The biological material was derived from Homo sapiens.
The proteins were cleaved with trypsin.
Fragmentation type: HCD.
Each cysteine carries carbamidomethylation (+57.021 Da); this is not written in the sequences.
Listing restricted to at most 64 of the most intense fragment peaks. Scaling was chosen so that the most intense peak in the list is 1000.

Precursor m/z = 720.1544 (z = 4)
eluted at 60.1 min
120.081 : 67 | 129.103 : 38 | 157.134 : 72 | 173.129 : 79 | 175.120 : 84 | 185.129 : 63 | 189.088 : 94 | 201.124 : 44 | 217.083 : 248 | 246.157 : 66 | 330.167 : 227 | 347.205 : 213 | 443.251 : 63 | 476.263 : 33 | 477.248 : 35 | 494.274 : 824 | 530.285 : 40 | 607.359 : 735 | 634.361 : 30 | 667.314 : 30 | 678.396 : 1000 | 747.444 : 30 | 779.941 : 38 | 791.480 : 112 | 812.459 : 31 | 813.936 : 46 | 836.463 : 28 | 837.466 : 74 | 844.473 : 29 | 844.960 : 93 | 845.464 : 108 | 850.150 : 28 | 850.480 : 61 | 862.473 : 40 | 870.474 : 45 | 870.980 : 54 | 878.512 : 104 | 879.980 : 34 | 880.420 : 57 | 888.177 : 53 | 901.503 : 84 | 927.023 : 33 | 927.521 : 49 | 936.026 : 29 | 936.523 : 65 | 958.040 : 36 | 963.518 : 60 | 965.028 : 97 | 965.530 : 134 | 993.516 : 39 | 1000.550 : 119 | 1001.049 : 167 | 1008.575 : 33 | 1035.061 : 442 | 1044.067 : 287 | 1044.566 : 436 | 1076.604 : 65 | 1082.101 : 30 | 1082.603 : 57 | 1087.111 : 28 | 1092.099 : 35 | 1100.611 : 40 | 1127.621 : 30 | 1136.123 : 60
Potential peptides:
#1 SEILSGKFTILNVRDPTGASIALFTAR - 99%
Modifications: none | Monoisotopic mass: 2876.5760 Da | Precursor error: +4.3 ppm | Explained intensity: 92% | Order not fixed by the main ion series: S1-E2, G6-K7, N12-D15, P16-T17
Fragment annotation:
175.120: y1+
246.157: y2+
347.205: y3+
494.274: y4+
607.359: y5+
678.396: y6+
791.480: y7+
878.512: y8+
844.960: y16++
901.503: y17++
958.040: y18++
1008.575: y19++
1082.101: y20++
812.459: y23+++
850.150: y24+++
217.083: b2+
330.167: b3+
443.251: b4+
530.285: b5+
862.473: b8+
963.518: b9+
1076.604: b10+
837.466: b15++
936.523: b17++
965.028: b18++
1000.550: b19++
1044.067: b20++
1100.611: b21++
1136.123: b22++
844.473: b24+++
476.263: y4-H2O+
477.248: y4-NH3+
927.521: b17-H2O++
1035.061: b20-H2O++
1092.099: b21-NH3++
1127.621: b22-NH3++
189.088: a2+
157.134: internal IA-CO
173.129: internal LS-CO
185.129: internal IA
201.124: internal LS
120.081: immonium F
845.464: y16++ 13C
850.480: y24+++ 13C
965.530: b18++ 13C
1001.049: b19++ 13C
1044.566: b20++ 13C
1082.603: y20++ 13C